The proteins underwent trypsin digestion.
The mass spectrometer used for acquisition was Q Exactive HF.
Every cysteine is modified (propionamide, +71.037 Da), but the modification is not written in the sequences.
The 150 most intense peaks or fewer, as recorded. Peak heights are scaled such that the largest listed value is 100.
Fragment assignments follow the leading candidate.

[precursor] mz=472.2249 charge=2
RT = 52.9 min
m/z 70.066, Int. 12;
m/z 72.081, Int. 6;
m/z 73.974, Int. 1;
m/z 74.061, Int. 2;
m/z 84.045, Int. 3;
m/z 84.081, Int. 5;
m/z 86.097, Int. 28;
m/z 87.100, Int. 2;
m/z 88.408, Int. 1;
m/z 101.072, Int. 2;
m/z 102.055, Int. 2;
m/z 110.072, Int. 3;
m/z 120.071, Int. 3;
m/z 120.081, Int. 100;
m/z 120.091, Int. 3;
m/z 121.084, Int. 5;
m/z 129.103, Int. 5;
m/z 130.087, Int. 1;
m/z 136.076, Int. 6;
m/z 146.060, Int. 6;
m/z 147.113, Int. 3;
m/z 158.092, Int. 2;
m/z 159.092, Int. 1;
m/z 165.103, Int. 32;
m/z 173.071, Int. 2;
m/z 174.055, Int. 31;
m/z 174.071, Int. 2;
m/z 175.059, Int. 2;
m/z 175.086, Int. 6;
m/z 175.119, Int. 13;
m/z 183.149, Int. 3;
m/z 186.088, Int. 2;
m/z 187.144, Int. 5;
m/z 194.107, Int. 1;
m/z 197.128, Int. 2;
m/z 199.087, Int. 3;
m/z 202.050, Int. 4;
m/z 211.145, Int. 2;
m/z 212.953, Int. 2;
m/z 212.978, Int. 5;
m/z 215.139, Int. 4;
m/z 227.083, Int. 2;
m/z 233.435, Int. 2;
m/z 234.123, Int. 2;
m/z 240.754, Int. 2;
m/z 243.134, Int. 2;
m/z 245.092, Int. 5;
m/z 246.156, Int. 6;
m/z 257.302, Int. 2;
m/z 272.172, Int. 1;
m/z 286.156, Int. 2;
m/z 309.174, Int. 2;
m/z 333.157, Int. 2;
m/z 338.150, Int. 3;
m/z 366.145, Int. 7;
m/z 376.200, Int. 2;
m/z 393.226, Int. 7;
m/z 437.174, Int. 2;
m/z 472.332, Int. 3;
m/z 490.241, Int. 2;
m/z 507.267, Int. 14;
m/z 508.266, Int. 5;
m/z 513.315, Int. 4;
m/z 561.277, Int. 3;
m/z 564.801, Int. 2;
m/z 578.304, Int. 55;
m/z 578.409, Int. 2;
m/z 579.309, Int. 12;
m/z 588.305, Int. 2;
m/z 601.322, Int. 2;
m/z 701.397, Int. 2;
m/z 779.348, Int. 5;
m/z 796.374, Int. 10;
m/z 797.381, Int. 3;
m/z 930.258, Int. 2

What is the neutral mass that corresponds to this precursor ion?
942.435 Da. Working: subtract the proton mass 1.00728 from the m/z, then multiply by 2.

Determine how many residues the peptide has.
The peptide has 7 residues.

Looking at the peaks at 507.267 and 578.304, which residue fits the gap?
The distance between the peaks is 71.037, which fits the residue mass of alanine (A), 71.037.

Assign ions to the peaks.
120.081 imm(F), 121.084 imm(F) iso1, 158.092 y1-NH3, 159.092 imm(W), 175.119 y1, 186.088 int AN, 246.156 y2, 333.157 int ANF, 338.150 a2, 366.145 b2, 376.200 y3-NH3, 393.226 y3, 490.241 y4-NH3, 507.267 y4, 508.266 y4 iso1, 561.277 y5-NH3, 578.304 y5, 579.309 y5 iso1, 779.348 y6-NH3, 796.374 y6, 797.381 y6 iso1

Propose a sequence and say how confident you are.
FW[+31.9898]ANFAR (90%)

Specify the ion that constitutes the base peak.
m/z 120.081 corresponds to imm(F), i.e. the immonium ion of phenylalanine.